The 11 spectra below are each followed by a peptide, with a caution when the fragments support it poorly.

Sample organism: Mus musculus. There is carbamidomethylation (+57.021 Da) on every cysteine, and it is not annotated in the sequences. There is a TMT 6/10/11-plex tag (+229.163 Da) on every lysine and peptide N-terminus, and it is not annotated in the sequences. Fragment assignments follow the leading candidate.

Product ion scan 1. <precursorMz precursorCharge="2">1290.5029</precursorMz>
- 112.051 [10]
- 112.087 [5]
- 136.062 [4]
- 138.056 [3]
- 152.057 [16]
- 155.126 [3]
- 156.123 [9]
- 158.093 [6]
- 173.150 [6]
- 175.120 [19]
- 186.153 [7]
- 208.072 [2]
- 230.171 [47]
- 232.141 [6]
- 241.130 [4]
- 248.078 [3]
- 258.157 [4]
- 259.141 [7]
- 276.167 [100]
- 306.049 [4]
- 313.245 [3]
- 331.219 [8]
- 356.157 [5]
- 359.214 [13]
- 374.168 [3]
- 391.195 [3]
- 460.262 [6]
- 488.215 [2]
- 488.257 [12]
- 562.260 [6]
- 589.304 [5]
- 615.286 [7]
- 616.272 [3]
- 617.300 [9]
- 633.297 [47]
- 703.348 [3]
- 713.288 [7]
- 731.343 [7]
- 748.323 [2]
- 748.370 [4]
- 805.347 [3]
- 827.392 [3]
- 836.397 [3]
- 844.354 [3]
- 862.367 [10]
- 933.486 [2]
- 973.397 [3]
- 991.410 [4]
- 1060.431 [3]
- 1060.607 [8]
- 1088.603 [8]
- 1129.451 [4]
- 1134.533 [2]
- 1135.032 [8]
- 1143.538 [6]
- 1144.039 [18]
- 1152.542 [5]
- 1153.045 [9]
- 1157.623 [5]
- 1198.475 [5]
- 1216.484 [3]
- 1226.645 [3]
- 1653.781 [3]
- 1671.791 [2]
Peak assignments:
175.12 y1+
276.17 y2+
391.20 y3+
562.26 y5+
633.30 y6+
748.32 y7+
805.35 y8+
862.37 y9+
991.41 y10+
359.21 b1+
488.26 b2+
617.30 b3+
731.34 b4+
1088.60 b5+
158.09 y1-NH3+
258.16 y2-H2O+
259.14 y2-NH3+
374.17 y3-NH3+
488.22 y4-NH3+
615.29 y6-H2O+
616.27 y6-NH3+
844.35 y9-H2O+
973.40 y10-H2O+
1060.43 y11-H3PO4+
1157.62 b6-H3PO4+
331.22 a1+
460.26 a2+
589.30 a3+
703.35 a4+
1060.61 a5+
112.09 immonium R-NH3
230.17 whole tag
Plausible peptides: {"EEENKS(+79.97)S(+79.97)S(+79.97)EGGDAGNDTR": "99%"}
Modifications: phosphorylation on S6, phosphorylation on S7 and phosphorylation on S8
Formula: C86[13C]8H155N26[15N]2O50P3
Neutral mass: 2578.991 Da

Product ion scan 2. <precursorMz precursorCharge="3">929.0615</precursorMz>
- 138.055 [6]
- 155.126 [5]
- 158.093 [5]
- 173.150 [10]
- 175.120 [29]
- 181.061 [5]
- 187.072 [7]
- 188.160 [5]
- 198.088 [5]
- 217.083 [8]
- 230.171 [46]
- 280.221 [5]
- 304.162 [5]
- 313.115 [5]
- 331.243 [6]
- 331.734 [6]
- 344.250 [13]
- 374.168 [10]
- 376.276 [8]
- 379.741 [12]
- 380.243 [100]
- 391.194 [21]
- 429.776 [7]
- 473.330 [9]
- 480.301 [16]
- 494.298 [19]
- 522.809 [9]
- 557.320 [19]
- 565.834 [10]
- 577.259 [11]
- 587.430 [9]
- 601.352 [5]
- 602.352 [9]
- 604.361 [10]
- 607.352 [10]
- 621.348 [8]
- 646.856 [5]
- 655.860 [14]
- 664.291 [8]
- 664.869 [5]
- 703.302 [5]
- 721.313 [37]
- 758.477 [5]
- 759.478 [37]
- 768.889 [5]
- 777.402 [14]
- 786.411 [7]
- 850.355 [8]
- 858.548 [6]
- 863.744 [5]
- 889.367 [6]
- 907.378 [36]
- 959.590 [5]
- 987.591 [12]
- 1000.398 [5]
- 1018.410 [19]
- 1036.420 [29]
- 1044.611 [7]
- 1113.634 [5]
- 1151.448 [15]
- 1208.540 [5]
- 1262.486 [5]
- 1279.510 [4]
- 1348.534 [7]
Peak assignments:
175.12 y1+
304.16 y2+
391.19 y3+
577.26 y5+
664.29 y6+
721.31 y7+
850.36 y8+
907.38 y9+
1036.42 y10+
1151.45 y11+
1279.51 y12+
587.43 b1+
759.48 b3+
380.24 b3++
858.55 b4+
429.78 b4++
987.59 b5+
494.30 b5++
1044.61 b6+
522.81 b6++
158.09 y1-NH3+
374.17 y3-NH3+
703.30 y7-H2O+
889.37 y9-H2O+
1018.41 y10-H2O+
1262.49 y12-NH3+
1348.53 y13-H3PO4+
1113.63 b7-H3PO4+
557.32 b7-H3PO4++
621.35 b8-H3PO4++
959.59 a5+
187.07 EG internal
217.08 ES internal
230.17 whole tag
Plausible peptides: {"KGDVEGS(+79.97)QS(+79.97)QDEGEGSGESER": "99%"}
Modifications: phosphorylation on S7 and phosphorylation on S9
Formula: C98[13C]8H173N29[15N]2O52P2
Neutral mass: 2784.163 Da

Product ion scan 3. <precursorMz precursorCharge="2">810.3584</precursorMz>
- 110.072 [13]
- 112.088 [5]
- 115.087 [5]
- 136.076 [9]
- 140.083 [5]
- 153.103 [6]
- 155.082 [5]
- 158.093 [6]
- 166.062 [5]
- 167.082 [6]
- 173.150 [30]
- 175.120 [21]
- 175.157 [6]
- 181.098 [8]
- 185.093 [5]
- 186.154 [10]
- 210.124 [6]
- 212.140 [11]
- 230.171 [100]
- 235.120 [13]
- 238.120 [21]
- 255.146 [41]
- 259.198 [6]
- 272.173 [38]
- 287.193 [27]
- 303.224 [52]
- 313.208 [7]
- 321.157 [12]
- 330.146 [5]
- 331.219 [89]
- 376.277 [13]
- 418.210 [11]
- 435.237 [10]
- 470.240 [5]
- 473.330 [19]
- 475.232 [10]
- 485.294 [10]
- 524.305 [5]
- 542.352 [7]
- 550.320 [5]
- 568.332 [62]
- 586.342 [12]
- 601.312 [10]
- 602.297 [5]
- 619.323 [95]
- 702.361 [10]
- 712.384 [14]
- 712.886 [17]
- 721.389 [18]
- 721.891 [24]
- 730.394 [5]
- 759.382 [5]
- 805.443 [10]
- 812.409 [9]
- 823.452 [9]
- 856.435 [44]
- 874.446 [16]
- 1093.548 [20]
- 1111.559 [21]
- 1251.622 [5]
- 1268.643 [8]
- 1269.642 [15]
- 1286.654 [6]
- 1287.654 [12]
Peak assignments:
175.12 y1+
272.17 y2+
435.24 y3+
619.32 y5+
331.22 b1+
485.29 b3+
158.09 y1-NH3+
255.15 y2-NH3+
418.21 y3-NH3+
601.31 y5-H2O+
602.30 y5-NH3+
702.36 y6-H3PO4+
759.38 y7-H3PO4+
856.44 y8-H3PO4+
568.33 b4-H3PO4+
303.22 a1+
155.08 PG internal
167.08 PS-H2O internal
185.09 PS internal
112.09 immonium R-NH3
136.08 immonium Y
230.17 whole tag
Plausible peptides: {"TPGT(+79.97)PGT(+79.97)PSYPR": "90%", "TPGT(+79.97)PGTPS(+79.97)YPR": "5%"}
The fragments leave the site open.
Modifications: phosphorylation on T4 and phosphorylation on T7
Formula: C62[13C]4H105N16[15N]O26P2
Neutral mass: 1618.702 Da

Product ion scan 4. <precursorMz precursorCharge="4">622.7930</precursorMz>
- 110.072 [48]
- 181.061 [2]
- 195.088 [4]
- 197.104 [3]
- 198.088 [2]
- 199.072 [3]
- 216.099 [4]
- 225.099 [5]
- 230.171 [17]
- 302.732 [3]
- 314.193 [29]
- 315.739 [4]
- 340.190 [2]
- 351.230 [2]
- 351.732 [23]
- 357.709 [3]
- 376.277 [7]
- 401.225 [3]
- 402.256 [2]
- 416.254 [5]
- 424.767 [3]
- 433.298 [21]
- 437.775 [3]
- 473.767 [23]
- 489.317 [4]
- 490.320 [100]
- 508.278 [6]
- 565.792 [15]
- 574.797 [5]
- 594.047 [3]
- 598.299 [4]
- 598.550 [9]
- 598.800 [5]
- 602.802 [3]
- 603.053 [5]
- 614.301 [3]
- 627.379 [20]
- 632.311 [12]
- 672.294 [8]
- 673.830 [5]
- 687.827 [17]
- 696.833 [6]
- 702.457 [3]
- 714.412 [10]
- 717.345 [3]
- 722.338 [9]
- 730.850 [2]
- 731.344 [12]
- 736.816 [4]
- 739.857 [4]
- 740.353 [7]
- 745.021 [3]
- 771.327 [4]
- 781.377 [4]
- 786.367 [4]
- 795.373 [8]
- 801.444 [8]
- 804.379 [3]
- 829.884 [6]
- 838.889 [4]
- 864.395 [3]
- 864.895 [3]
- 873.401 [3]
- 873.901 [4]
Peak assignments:
376.28 y1+
433.30 y2+
490.32 y3+
627.38 y4+
314.19 y4++
714.41 y5+
357.71 y5++
801.44 y6+
401.23 y6++
702.46 b2+
351.73 b2++
416.25 b3++
473.77 b4++
672.29 b7++
736.82 b8++
508.28 b5-H3PO4++
565.79 b6-H3PO4++
687.83 b8-H3PO4++
731.34 b9-H3PO4++
771.33 b9-H2O++
795.37 b10-H3PO4++
838.89 b11-H3PO4++
598.30 prec-H3PO4++++
195.09 HG internal
197.10 SH-CO internal
198.09 SQ-H2O internal
216.10 SQ internal
225.10 SH internal
110.07 immonium H
230.17 whole tag
598.55 prec-H3PO4++++ M+1
598.80 prec-H3PO4++++ M+2
Plausible peptides: {"KDEDS(+79.97)DDESQSSHGGK": "85%", "KDEDSDDES(+79.97)QSSHGGK": "15%"}
The fragments leave the site open.
Modifications: phosphorylation on S5
Formula: C89[13C]12H162N24[15N]3O43P
Neutral mass: 2487.143 Da

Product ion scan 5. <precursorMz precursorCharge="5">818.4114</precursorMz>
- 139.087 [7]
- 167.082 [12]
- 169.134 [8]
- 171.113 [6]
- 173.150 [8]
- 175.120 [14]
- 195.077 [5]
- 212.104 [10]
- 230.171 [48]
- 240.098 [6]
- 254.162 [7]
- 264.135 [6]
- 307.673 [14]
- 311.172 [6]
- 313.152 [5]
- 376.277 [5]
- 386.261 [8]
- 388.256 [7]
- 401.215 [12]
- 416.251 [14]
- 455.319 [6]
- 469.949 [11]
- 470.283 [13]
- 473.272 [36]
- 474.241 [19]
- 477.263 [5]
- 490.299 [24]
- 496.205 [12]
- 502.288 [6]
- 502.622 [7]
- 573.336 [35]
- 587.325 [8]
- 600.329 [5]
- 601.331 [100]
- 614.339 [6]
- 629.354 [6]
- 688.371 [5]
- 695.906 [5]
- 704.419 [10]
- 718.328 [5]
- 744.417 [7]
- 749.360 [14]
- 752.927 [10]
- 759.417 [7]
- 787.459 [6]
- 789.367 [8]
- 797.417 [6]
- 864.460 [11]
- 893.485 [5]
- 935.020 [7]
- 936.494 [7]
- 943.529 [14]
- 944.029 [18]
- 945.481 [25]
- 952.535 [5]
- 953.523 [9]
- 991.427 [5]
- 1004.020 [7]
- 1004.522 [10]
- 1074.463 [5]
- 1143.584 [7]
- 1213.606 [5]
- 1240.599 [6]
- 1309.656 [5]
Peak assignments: no assignments
Plausible peptides: none found
Neutral mass: 4087.021 Da

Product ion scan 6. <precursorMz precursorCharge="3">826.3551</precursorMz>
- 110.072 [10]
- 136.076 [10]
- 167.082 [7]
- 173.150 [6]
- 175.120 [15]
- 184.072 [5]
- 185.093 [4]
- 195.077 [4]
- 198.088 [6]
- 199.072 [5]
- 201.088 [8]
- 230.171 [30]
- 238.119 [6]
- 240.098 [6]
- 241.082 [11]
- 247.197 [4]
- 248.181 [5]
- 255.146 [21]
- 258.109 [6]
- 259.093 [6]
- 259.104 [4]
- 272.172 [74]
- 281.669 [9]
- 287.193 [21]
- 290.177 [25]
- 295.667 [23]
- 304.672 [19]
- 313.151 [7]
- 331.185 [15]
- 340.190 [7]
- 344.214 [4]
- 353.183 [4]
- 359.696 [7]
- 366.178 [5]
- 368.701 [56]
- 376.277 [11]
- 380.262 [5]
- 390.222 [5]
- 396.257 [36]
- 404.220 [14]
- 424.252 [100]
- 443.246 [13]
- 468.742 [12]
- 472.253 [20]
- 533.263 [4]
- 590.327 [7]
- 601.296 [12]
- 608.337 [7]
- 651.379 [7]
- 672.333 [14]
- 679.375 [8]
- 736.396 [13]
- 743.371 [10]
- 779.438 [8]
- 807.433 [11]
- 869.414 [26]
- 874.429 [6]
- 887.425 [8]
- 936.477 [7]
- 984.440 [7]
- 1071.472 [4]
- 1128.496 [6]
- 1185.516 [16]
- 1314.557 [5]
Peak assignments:
175.12 y1+
272.17 y2+
472.25 y4+
601.30 y5+
672.33 y6+
743.37 y7+
287.19 b1+
424.25 b2+
608.34 b4+
304.67 b4++
679.38 b5+
340.19 b5++
736.40 b6+
368.70 b6++
807.43 b7+
404.22 b7++
936.48 b8+
468.74 b8++
533.26 b9++
255.15 y2-NH3+
869.41 y9-H3PO4+
984.44 y10-H3PO4+
1071.47 y11-H3PO4+
1128.50 y12-H3PO4+
1185.52 y13-H3PO4+
1314.56 y14-H3PO4+
590.33 b4-H2O+
295.67 b4-H2O++
331.19 b5-H2O++
359.70 b6-H2O++
396.26 a2+
651.38 a5+
779.44 a7+
167.08 PS-H2O internal
185.09 PS internal
201.09 AE internal
240.10 GAE-H2O internal
241.08 EE-H2O internal
258.11 GAE internal
259.09 EE internal
313.15 PSAG internal
110.07 immonium H
230.17 whole tag
Plausible peptides: {"GHPSAGAEEEGGSDGS(+79.97)AAEAEPR": "85%", "GHPSAGAEEEGGS(+79.97)DGSAAEAEPR": "10%"}
The fragments leave the site open.
Modifications: phosphorylation on S16
Formula: C93[13C]4H151N29[15N]O44P
Neutral mass: 2476.043 Da

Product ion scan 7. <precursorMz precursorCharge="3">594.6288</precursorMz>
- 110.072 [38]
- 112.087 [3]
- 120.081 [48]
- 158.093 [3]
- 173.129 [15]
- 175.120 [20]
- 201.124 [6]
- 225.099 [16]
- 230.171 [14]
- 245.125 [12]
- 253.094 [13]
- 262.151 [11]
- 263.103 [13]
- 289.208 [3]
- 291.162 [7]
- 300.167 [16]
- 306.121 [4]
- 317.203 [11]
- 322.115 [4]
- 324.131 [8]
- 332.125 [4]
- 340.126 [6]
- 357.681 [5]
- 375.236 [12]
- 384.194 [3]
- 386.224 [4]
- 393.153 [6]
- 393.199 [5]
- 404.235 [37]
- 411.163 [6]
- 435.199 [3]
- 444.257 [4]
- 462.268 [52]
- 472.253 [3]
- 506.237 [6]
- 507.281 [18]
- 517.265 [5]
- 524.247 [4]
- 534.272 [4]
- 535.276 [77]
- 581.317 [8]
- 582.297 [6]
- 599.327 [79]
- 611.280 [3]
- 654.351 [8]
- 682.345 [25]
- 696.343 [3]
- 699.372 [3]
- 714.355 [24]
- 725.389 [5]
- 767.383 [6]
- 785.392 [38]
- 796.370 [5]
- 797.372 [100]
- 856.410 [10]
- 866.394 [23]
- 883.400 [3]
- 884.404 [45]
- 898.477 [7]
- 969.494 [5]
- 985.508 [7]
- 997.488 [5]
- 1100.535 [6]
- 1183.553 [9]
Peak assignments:
785.39 y4+
393.20 y4++
898.48 y5+
985.51 y6+
317.20 b1+
797.37 b5+
884.40 b6+
997.49 b7+
767.38 y4-H2O+
384.19 y4-H2O++
444.26 y6-H3PO4++
1183.55 y8-H3PO4+
699.37 b5-H3PO4+
866.39 b6-H2O+
289.21 a1+
856.41 a6+
969.49 a7+
230.17 whole tag
Plausible peptides: {"SALS(+79.97)ESILDT(+79.97)K": "40%", "AALDDRYHSDFSR": "20%"}
Neutral mass: 1780.865 Da

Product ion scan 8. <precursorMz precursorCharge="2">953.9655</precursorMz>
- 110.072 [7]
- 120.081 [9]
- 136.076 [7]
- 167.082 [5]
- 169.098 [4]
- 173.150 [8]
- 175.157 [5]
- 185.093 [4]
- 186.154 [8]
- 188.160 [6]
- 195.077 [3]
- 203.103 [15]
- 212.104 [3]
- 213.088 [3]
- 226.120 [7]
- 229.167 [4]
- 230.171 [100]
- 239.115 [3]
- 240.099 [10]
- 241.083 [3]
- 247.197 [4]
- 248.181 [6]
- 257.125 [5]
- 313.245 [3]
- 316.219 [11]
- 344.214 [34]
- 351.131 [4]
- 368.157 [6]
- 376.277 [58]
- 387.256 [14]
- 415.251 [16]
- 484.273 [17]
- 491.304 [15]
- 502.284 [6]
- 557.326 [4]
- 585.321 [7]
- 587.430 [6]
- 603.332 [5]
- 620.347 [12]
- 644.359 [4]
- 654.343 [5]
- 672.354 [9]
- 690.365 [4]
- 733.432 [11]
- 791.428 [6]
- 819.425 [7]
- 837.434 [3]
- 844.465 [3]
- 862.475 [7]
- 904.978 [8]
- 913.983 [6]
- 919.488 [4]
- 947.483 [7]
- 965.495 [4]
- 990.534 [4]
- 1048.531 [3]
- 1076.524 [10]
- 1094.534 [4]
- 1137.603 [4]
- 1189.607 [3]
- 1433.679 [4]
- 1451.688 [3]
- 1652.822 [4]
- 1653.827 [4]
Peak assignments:
376.28 y1+
491.30 y2+
620.35 y3+
733.43 y4+
862.48 y5+
990.53 y6+
1137.60 y7+
344.21 b1+
415.25 b2+
502.28 b3+
603.33 b4+
844.47 y5-H2O+
654.34 y9-H3PO4++
484.27 b3-H2O+
585.32 b4-H2O+
672.35 b5-H3PO4+
819.43 b6-H3PO4+
947.48 b7-H3PO4+
1076.52 b8-H3PO4+
1189.61 b9-H3PO4+
1433.68 b11-H3PO4+
316.22 a1+
387.26 a2+
904.98 prec-H3PO4++
120.08 immonium F
230.17 whole tag
Plausible peptides: {"NASTS(+79.97)FQELEDK": "95%"}
Modifications: phosphorylation on S5
Formula: C73[13C]8H130N17[15N]2O31P
Neutral mass: 1905.916 Da

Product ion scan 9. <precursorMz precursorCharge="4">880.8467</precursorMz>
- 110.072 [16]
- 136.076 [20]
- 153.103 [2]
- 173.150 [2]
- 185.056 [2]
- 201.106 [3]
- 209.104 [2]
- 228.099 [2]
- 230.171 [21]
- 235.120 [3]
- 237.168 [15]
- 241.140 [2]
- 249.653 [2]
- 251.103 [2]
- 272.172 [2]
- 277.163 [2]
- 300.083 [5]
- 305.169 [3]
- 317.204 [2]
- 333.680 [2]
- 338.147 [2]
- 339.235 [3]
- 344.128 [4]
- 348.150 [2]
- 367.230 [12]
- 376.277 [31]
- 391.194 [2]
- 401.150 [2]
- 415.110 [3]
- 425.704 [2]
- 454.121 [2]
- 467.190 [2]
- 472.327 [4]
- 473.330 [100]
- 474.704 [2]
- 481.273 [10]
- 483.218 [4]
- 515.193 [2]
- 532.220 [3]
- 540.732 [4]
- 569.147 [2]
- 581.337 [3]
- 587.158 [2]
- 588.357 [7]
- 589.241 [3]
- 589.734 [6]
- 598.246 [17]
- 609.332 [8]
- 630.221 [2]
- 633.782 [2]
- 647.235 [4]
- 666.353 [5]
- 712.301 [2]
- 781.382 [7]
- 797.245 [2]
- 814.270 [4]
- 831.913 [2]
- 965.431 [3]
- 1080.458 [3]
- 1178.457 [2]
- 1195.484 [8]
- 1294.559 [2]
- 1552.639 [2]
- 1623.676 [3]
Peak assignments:
376.28 y1+
473.33 y2+
237.17 y2++
588.36 y3+
367.23 b1+
481.27 b2+
241.14 b2++
609.33 b3+
305.17 b3++
666.35 b4+
333.68 b4++
781.38 b5+
391.19 b5++
647.24 b9++
425.70 b6-H3PO4++
965.43 b7-H3PO4+
483.22 b7-H3PO4++
1080.46 b8-H3PO4+
540.73 b8-H3PO4++
1195.48 b9-H3PO4+
598.25 b9-H3PO4++
1294.56 b10-H3PO4+
712.30 b11-H3PO4++
1552.64 b12-H3PO4+
1623.68 b13-H3PO4+
339.24 a1+
581.34 a3+
209.10 AH internal
235.12 HP internal
338.15 EAH internal
344.13 PMD internal
401.15 PMDG internal
467.19 EEAH internal
515.19 PMDGN internal
630.22 PMDGND internal
110.07 immonium H
136.08 immonium Y
230.17 whole tag
Plausible peptides: {"HNQGDS(+79.97)DDDVEEAHPMDGNDS(+79.97)DYDPK": "70%", "HNQGDS(+79.97)DDDVEEAHPMDGNDSDY(+79.97)DPK": "30%"}
The fragments leave the site open.
Neutral mass: 3519.358 Da

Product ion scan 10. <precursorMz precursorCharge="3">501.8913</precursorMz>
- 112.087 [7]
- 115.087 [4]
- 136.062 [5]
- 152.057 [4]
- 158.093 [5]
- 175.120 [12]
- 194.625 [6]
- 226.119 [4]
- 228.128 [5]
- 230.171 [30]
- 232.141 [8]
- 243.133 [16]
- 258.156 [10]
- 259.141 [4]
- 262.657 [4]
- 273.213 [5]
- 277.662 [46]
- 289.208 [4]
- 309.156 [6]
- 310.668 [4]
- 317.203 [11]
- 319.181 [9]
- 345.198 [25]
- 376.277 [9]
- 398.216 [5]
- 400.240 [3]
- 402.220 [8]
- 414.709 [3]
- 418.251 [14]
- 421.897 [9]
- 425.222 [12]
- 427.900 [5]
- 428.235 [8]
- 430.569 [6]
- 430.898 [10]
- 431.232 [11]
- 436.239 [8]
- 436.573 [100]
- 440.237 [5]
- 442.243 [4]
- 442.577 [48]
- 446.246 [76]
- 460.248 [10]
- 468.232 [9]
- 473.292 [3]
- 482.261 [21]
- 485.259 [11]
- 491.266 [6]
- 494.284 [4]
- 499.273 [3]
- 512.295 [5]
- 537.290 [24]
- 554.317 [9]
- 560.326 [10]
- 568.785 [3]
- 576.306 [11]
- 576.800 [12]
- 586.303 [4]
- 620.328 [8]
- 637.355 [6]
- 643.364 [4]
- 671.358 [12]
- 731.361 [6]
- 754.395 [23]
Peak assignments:
175.12 y1+
232.14 y2+
194.63 y3++
345.20 b1+
446.25 b2+
671.36 b4+
158.09 y1-NH3+
554.32 y5-H3PO4+
277.66 y5-H3PO4++
428.24 b2-H2O+
754.40 b5-H3PO4+
317.20 a1+
418.25 a2+
643.36 a4+
112.09 immonium R-NH3
230.17 whole tag
Plausible peptides: {"DTPQT(+79.97)PS(+79.97)RGR": "99%"}
Modifications: phosphorylation on T5 and phosphorylation on S7
Formula: C52[13C]4H97N18[15N]O25P2
Neutral mass: 1502.652 Da

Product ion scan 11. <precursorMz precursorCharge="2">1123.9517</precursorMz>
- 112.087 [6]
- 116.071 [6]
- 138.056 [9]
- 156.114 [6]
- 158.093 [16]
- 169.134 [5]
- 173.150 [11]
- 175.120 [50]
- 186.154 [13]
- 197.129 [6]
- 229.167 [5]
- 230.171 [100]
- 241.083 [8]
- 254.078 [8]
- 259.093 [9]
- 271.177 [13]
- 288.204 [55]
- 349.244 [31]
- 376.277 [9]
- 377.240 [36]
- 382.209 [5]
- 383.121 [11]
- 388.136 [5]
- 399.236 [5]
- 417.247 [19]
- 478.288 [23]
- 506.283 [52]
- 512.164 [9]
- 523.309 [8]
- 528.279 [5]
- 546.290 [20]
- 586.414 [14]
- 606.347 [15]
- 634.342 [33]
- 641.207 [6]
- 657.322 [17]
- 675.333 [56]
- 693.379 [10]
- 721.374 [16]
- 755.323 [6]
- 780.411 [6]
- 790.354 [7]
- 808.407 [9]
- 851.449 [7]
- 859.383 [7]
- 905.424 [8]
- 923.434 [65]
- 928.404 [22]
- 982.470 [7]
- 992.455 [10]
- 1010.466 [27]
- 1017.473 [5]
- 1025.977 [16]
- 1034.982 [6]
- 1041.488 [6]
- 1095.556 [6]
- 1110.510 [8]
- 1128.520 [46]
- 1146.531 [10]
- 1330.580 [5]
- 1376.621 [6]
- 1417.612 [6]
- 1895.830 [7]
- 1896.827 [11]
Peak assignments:
175.12 y1+
288.20 y2+
417.25 y3+
546.29 y4+
675.33 y5+
790.35 y6+
377.24 b1+
506.28 b2+
634.34 b3+
721.37 b4+
808.41 b5+
923.43 b6+
1010.47 b7+
158.09 y1-NH3+
271.18 y2-NH3+
399.24 y3-H2O+
528.28 y4-H2O+
657.32 y5-H2O+
859.38 y7-H3PO4+
905.42 b6-H2O+
992.46 b7-H2O+
349.24 a1+
478.29 a2+
606.35 a3+
693.38 a4+
780.41 a5+
982.47 a7+
241.08 EE-H2O internal
259.09 EE internal
388.14 EEE internal
112.09 immonium R-NH3
230.17 whole tag
Plausible peptides: {"FEQSSDSIS(+79.97)S(+79.97)DEEELR": "95%"}
Modifications: phosphorylation on S9 and phosphorylation on S10
Formula: C83[13C]4H138N21[15N]O43P2
Neutral mass: 2245.889 Da